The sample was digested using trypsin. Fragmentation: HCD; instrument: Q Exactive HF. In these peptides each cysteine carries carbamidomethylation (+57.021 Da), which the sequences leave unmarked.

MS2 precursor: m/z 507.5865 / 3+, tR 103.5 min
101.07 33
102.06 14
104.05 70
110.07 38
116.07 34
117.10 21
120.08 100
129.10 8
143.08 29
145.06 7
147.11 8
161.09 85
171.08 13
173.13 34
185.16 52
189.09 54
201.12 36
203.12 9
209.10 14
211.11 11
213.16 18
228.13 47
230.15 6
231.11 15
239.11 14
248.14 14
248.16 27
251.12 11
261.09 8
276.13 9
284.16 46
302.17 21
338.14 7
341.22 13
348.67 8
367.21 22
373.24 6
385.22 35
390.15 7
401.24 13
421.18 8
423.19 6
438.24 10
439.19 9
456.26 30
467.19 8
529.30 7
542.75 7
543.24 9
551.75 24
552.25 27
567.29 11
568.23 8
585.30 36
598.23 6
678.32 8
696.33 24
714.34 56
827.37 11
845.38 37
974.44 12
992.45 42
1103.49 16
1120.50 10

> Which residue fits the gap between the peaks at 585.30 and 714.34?
Subtraction gives 129.04, which matches the residue mass of glutamate (E) (129.04).

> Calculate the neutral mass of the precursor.
Neutral mass: 1519.738 Da; formula: (m/z − 1.00728) × 3.

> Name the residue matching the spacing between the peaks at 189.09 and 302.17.
For a gap of 113.08, the match is leucine or isoleucine (L/I), with residue mass 113.08.

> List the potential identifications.
1) TSLVQFMEEAHTK (0.99)

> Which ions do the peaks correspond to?
y1	147.11
y2	248.16
y3	385.22
y4	456.26
y5	585.30
y6	714.34
y7	845.38
y7++	423.19
y8	992.45
y9	1120.50
b2	189.09
b3	302.17
b4	401.24
b5	529.30
y1-H2O	129.10
y2-H2O	230.15
y2-NH3++	116.07
y3-H2O	367.21
y4-H2O	438.24
y5-H2O	567.29
y6-H2O	696.33
y6-H2O++	348.67
y7-H2O	827.37
y8-H2O	974.44
y9-NH3	1103.49
y9-H2O++	551.75
y9-NH3++	552.25
b2-H2O	171.08
b3-H2O	284.16
a2	161.09
a4	373.24
int SL-CO	173.13
int LV-CO	185.16
int SL	201.12
int AH	209.10
int LV	213.16
int VQ	228.13
int HT	239.11
int QF-CO	248.14
int ME	261.09
int QF	276.13
int EAH	338.14
int LVQ	341.22
int EAHT	439.19
int EEAH	467.19
Q immonium	101.07
E immonium	102.06
M immonium	104.05
H immonium	110.07
F immonium	120.08

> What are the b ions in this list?
b2, b3, b4 and b5.

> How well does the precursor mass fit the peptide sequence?
The computed m/z is 507.5853; the error is therefore +2.4 ppm.

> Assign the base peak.
The peak at m/z 120.08 is assigned to F immonium, which represents the immonium ion of phenylalanine.